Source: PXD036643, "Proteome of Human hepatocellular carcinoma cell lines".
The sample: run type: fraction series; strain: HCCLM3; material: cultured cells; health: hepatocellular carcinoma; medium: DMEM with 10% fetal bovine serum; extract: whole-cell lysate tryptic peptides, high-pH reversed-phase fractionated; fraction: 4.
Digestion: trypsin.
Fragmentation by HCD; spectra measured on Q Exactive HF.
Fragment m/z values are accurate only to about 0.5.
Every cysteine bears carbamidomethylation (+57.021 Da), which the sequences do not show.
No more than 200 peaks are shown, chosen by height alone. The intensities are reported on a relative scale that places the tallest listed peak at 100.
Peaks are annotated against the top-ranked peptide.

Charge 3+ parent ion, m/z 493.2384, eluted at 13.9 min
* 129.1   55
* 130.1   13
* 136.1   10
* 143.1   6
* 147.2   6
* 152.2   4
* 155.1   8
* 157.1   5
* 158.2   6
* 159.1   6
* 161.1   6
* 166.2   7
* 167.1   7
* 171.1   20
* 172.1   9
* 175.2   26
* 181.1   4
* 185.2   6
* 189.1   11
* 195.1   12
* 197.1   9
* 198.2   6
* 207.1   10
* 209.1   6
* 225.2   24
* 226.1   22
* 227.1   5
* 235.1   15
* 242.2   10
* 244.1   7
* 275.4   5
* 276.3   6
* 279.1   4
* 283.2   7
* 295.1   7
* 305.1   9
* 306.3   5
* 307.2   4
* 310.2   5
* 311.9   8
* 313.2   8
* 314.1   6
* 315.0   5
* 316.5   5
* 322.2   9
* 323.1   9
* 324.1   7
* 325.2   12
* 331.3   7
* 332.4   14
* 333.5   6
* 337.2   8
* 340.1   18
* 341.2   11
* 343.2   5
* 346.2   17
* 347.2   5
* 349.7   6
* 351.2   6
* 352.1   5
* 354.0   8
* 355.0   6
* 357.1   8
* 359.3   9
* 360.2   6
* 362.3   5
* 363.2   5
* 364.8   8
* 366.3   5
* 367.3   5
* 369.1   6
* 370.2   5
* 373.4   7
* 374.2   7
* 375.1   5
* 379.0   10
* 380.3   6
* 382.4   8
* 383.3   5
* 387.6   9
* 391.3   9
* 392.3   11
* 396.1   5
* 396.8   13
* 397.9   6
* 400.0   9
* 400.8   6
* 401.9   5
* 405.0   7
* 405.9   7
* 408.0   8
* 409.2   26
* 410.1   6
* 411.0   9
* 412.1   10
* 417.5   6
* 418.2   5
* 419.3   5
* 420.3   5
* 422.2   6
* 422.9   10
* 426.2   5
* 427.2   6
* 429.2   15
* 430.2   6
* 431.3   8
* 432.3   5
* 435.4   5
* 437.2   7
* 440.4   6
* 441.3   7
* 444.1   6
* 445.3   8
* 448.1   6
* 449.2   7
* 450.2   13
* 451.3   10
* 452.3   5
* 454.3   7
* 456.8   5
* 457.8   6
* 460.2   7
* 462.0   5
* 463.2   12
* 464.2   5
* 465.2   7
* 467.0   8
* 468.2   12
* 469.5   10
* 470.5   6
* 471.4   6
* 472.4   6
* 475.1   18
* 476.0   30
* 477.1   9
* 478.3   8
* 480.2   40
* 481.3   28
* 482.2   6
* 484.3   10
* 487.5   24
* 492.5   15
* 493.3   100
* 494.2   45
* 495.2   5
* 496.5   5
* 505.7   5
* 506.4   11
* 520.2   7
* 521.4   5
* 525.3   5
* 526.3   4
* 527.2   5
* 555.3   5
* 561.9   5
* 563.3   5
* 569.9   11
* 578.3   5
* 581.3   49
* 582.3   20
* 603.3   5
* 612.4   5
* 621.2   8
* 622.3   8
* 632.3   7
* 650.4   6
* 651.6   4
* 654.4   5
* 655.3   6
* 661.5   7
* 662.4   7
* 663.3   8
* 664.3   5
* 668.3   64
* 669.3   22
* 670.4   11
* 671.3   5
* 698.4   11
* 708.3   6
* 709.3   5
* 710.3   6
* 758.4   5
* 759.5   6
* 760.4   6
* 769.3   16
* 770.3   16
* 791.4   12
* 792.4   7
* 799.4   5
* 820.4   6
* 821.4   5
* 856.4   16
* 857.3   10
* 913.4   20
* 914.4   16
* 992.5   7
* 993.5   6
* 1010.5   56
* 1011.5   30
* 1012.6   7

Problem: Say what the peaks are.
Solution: 175.2: y1 | 322.2: y2 | 409.2: y3 | 480.2: y4 | 581.3: y5 | 668.3: y6 | 769.3: y7 | 856.4: y8 | 913.4: y9 | 1010.5: y10 | 225.2: b2 | 340.1: b3 | 468.2: b4 | 157.1: y1-H2O | 563.3: y5-H2O | 207.1: b2-H2O | 450.2: b4-H2O | 197.1: a2 | 569.9: y11^2+ or b12-H2O^2+ | 487.5: parent-H2O^3+ | 410.1: y3 iso1 | 582.3: y5 iso1 | 669.3: y6 iso1 | 857.3: y8 iso1 | 1011.5: y10 iso1

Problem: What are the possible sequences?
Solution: HSDKPGSTSTASFR - 0.99

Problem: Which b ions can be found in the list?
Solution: b2, b3 and b4.

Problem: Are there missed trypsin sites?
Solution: Count: 0.

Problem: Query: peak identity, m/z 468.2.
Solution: m/z 468.2: b4, the first 4 residues (HSDK), charge 1+.

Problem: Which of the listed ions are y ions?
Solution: y1, y2, y3, y4, y5, y6, y7, y8, y9 and y10.